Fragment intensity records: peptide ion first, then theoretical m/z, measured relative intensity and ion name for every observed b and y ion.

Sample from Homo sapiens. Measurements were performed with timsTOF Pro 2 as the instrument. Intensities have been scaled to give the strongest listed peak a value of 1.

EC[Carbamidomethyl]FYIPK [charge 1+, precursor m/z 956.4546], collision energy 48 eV
244.1656; 0.38 y2
290.0805; 0.45 b2
357.2496; 0.78 y3
437.1489; 0.59 b3
520.3130; 0.35 y4
600.2123; 0.36 b4
713.2963; 1.00 b5
810.3491; 0.62 b6

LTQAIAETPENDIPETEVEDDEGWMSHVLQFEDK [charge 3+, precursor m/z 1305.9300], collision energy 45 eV
343.1976; 0.69 b3
414.2347; 0.72 b4
527.3188; 0.64 b5
538.2507; 0.67 y4
598.3559; 1.00 b6
727.3985; 0.82 b7
828.4462; 0.45 b8
925.4989; 0.52 b9
1102.5527; 0.49 y9
1260.5472; 0.21 y21²⁺
1544.6719; 0.70 y26²⁺
1595.1957; 0.45 y27²⁺
1659.7170; 0.44 y28²⁺

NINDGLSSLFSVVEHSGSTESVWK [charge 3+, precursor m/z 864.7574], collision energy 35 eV
228.1343; 0.41 b2
333.1921; 0.44 y2
342.1772; 0.57 b3
457.2041; 0.32 b4
514.2256; 0.38 b5
519.2925; 0.48 y4
559.2673; 0.41 y10²⁺
627.3097; 0.50 b6
673.3228; 0.60 y12²⁺
714.3417; 0.42 b7
722.8570; 0.60 y13²⁺
801.3737; 0.27 b8
839.9072; 1.00 y15²⁺
893.4363; 0.16 y8
896.4492; 0.19 y16²⁺
939.9653; 0.59 y17²⁺
983.4813; 0.64 y18²⁺
1037.4899; 0.39 b20²⁺
1040.0233; 0.47 y19²⁺
1068.5341; 0.58 y20²⁺
1126.0475; 0.31 y21²⁺
1183.0690; 0.80 y22²⁺
1223.5797; 0.11 b23²⁺
1246.5698; 0.12 y11

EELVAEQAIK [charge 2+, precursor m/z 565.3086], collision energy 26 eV
259.0925; 0.48 b2
260.1969; 0.53 y2
372.1765; 0.50 b3
459.2926; 0.60 y4
471.2449; 0.48 b4
588.3351; 0.75 y5
659.3723; 0.70 y6
758.4407; 1.00 y7
799.3832; 0.22 b7
870.4203; 0.21 b8
871.5247; 0.62 y8
983.5044; 0.26 b9

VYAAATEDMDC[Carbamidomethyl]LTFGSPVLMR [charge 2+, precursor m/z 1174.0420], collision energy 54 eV
263.1390; 0.22 b2
306.1594; 0.20 y2
334.1761; 0.21 b3
405.2133; 0.47 b4
419.2435; 0.59 y3
476.2504; 0.61 b5
518.3119; 0.20 y4
577.2980; 0.52 b6
615.3647; 0.77 y5
702.3967; 0.63 y6
706.3406; 0.25 b7
759.4182; 1.00 y7
821.3676; 0.22 b8
906.4866; 0.99 y8
952.4081; 0.21 b9
1007.5342; 0.50 y9
1067.4351; 0.09 b10
1120.6183; 0.40 y10
1227.4657; 0.27 b11
1280.6489; 0.17 y11
1340.5497; 0.11 b12
1395.6759; 0.23 y12
1441.5974; 0.06 b13
1526.7164; 0.10 y13
1588.6658; 0.06 b14
1641.7434; 0.17 y14

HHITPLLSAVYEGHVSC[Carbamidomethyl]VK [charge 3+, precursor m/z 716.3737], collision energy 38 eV
246.1812; 0.09 y2
247.1256; 0.24 y4²⁺
275.1251; 0.27 b2
293.6584; 0.21 b5²⁺
350.2005; 0.14 b6²⁺
365.1892; 0.11 y6²⁺
388.2092; 0.32 b3
393.7000; 0.19 y7²⁺
406.2119; 0.16 y3
406.7425; 0.54 b7²⁺
450.2585; 0.26 b8²⁺
458.2213; 0.11 y8²⁺
485.7771; 0.08 b9²⁺
489.2568; 0.52 b4
493.2439; 0.16 y4
535.3113; 0.12 b10²⁺
539.7529; 0.25 y9²⁺
586.3096; 0.08 b5
589.2872; 0.09 y10²⁺
592.3123; 0.21 y5
624.8057; 0.11 y11²⁺
668.3217; 0.11 y12²⁺
681.3643; 0.09 b12²⁺
699.3937; 1.00 b6
709.8750; 0.10 b13²⁺
724.8638; 0.06 y13²⁺
729.3712; 0.46 y6
778.4044; 0.12 b14²⁺
781.4058; 0.11 y14²⁺
786.3927; 0.70 y7
812.4777; 0.16 b7
827.9387; 0.05 b15²⁺
829.9322; 0.43 y15²⁺
871.4547; 0.10 b16²⁺
880.4560; 0.14 y16²⁺
899.5098; 0.19 b8
915.4353; 0.31 y8
936.9980; 0.09 y17²⁺
951.4700; 0.20 b17²⁺
970.5469; 0.32 b9
1005.5275; 0.06 y18²⁺
1069.6152; 0.05 b10
1078.4987; 0.45 y9
1177.5670; 0.05 y10
1232.6786; 0.08 b11
1248.6041; 0.06 y11
1335.6361; 0.10 y12
1361.7212; 0.11 b12
1418.7427; 0.06 b13
1448.7202; 0.10 y13